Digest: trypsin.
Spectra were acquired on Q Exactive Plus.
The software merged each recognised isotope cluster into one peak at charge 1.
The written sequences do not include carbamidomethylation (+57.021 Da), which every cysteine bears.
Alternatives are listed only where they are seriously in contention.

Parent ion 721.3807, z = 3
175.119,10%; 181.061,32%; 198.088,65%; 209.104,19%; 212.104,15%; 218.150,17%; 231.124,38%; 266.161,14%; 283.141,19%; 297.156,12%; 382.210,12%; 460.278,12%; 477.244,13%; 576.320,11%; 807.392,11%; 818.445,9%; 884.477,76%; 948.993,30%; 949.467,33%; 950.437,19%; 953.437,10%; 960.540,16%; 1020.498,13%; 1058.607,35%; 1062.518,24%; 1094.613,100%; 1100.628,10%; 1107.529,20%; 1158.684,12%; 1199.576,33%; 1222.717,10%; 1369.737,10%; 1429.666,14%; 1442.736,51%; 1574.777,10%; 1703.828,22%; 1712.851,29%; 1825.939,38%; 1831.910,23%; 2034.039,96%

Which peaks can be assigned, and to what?
218.150 y2
460.278 y4
1062.518 y9
1199.576 y10
1429.666 y12
807.392 y14++
1712.851 y15
1825.939 y16
948.993 y17++
2034.039 y18
266.161 b2
1100.628 b10
1831.910 b16

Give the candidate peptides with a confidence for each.
KHAIVAITEHICDVDELAK
ID confidence: near certain
Alternative assignments: none